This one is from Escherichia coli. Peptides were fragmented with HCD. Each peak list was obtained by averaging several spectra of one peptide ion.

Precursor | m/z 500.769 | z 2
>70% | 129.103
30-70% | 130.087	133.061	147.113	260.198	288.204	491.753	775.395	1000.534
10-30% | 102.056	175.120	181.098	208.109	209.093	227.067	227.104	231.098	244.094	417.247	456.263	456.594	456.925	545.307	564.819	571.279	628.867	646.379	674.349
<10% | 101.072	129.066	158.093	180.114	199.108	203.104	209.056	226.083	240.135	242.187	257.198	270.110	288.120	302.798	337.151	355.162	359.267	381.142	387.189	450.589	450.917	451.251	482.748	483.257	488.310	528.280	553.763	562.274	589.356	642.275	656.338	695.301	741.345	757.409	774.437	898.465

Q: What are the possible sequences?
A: PEQGTEVLK (prob. 99%)

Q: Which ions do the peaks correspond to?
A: 147.113 y1 | 260.198 y2 | 359.267 y3 | 488.310 y4 | 589.356 y5 | 646.379 y6 | 774.437 y7 | 227.104 b2 | 355.162 b3 | 642.275 b6 | 741.345 b7 | 129.103 y1-18 | 130.087 y1-17 | 242.187 y2-18 | 757.409 y7-17 | 209.093 b2-18 | 337.151 b3-18 | 199.108 a2 | 1000.534 parent | 270.110 internal GTE-18 | 288.120 internal GTE | 387.189 internal GTEV | 101.072 imm(Q) | 102.056 imm(E)

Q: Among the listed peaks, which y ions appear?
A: y1, y2, y3, y4, y5, y6 and y7.

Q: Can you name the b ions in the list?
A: b2, b3, b6 and b7.

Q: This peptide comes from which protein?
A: Phosphate-binding protein PstS (pstS, P0AG82), residues 292 to 300.